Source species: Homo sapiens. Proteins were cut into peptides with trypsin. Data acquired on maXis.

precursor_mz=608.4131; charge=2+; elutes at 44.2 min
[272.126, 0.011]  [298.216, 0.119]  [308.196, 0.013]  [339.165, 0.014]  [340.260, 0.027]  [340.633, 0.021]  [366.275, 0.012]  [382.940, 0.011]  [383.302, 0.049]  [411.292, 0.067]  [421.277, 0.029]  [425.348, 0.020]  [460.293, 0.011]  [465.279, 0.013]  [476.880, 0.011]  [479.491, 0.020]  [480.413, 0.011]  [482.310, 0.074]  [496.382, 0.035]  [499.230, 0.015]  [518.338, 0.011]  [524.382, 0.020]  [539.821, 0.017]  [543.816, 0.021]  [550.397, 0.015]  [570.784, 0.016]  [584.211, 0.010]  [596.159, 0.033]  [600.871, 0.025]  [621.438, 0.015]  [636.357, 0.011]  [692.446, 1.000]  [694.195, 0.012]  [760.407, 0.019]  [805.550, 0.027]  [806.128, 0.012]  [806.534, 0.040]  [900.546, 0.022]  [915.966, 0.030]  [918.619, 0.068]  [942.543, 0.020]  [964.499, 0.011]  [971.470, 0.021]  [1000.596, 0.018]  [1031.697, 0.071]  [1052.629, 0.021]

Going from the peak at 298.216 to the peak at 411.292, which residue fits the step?
The observed gap, 113.076, agrees with the residue mass of leucine or isoleucine (L/I), 113.084.

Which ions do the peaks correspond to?
482.31 [y4], 692.45 [y6], 918.62 [y8], 1031.70 [y9], 298.22 [b3], 411.29 [b4], 524.38 [b5], 621.44 [b6], 465.28 [y4-NH3], 383.30 [a4], 308.20 [int(PLP)], 340.26 [int(LLL)], 518.34 [int(PLPLP)]

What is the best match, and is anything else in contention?
ALLLLPLPLPR
ID confidence: almost certain
Next best: none

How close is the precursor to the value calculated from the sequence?
Expected m/z 608.4130; deviation +0.1 ppm.

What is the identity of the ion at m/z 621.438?
At m/z 621.438 the ion is b6, which denotes the first 6 residues (ALLLLP), charge 1+.

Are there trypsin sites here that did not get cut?
Count: 0.

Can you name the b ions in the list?
b3, b4, b5 and b6.